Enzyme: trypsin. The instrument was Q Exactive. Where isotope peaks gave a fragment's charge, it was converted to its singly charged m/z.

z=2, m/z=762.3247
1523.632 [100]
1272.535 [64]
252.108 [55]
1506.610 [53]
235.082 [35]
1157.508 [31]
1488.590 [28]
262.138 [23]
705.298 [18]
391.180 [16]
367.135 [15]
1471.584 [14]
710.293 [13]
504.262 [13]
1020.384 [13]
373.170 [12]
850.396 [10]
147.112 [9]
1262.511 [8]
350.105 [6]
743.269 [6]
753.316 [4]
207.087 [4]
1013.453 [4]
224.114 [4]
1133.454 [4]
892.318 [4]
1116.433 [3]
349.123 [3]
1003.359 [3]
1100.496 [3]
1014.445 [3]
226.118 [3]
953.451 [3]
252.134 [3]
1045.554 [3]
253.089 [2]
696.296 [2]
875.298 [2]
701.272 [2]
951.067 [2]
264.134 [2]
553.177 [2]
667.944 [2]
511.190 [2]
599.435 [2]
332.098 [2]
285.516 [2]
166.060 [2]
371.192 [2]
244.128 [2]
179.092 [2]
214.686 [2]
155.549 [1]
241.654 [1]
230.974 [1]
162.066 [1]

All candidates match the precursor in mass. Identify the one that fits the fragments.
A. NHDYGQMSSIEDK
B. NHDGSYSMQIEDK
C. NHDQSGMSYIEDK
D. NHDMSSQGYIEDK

Choose B, NHDGSYSMQIEDK. Matched b and y ions by option: 12 for A, 17 for B, 12 for C and 12 for D.

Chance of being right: 0.99
Peak assignments: 147.112 is y1 | 262.138 is y2 | 391.180 is y3 | 504.262 is y4 | 850.396 is y7 | 1013.453 is y8 | 1100.496 is y9 | 1157.508 is y10 | 1272.535 is y11 | 705.298 is y12++ | 252.108 is b2 | 367.135 is b3 | 511.190 is b5 | 892.318 is b8 | 1020.384 is b9 | 1133.454 is b10 | 1262.511 is b11 | 244.128 is y2-H2O | 373.170 is y3-H2O | 696.296 is y12-H2O++ | 235.082 is b2-NH3 | 349.123 is b3-H2O | 350.105 is b3-NH3 | 743.269 is b7-H2O | 875.298 is b8-NH3 | 1003.359 is b9-NH3 | 1116.433 is b10-NH3 | 224.114 is a2 | 753.316 is precursor-H2O++ | 1523.632 is precursor | 371.192 is QIE internal